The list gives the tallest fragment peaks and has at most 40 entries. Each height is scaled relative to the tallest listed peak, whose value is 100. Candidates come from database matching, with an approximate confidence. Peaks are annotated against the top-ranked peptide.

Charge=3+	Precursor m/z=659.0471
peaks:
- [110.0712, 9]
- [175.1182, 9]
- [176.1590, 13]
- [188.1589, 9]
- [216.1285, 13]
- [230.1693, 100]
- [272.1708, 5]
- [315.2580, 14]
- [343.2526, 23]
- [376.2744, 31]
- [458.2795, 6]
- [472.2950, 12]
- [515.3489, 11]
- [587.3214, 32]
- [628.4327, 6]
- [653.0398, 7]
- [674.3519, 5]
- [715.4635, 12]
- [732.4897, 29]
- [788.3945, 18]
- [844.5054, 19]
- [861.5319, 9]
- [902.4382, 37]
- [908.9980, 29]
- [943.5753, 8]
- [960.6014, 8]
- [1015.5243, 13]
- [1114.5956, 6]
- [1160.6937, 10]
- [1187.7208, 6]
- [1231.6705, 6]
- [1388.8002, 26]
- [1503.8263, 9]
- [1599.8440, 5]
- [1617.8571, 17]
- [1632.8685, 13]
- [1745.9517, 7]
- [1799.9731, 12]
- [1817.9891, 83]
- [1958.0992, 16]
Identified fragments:
376.27 y(1)
732.49 y(4)
861.53 y(5)
960.60 y(6)
1187.72 y(8)
1388.80 y(10)
1503.83 y(11)
1632.87 y(12)
343.25 b(1)
472.30 b(2)
587.32 b(3)
674.35 b(4)
788.39 b(5)
902.44 b(6)
1015.52 b(7)
1114.60 b(8)
1599.84 b(12)
515.35 y(2)-NH3
628.43 y(3)-NH3
715.46 y(4)-NH3
844.51 y(5)-NH3
943.58 y(6)-NH3
315.26 a(1)
653.04 precursor-H2O^3+
230.17 cleaved tag
Rank 1: [+229.1629]-LEDSNNLVESLRK[+229.1629]
Confidence: secure
Mods: a TMT 6/10/11-plex tag on the N-terminus and a TMT 6/10/11-plex tag on K13
Calculated mass: 1974.1151 Da
Matched intensity: 65%
Bond coverage: 10 of 12
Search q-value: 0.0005

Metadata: The sample analysed here came from Nematostella vectensis. Sample conditions: material: decellularized mesoglea (extracellular matrix). Proteolysis: trypsin. The instrument in this experiment was Q Exactive.